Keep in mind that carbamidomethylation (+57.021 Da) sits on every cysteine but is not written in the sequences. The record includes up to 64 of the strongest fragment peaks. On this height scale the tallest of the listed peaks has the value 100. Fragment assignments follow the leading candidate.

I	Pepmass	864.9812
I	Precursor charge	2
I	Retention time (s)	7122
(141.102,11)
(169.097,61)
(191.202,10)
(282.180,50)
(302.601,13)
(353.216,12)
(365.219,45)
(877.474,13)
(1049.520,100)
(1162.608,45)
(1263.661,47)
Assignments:
y9: 1049.520
int(AP): 169.097
b3: 282.180
y11: 1263.661
y10: 1162.608
y7: 877.474
b4: 353.216
int(AP-CO): 141.102
Proposed peptides:
1) IAPALTIGDIELAEFR	fairly confident
PTMs: none | Error: +1.2 ppm | Intensity explained: 83% | Cleavages seen: 6 of 15 | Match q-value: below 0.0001 | Neutral mass: 1727.948 Da

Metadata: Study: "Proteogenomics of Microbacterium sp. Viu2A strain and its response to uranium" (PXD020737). The specimen is from Microbacterium sp. The sample: strain: Viu2A. The peptides come from proteins digested with trypsin. Mass spectrometer: Q Exactive HF.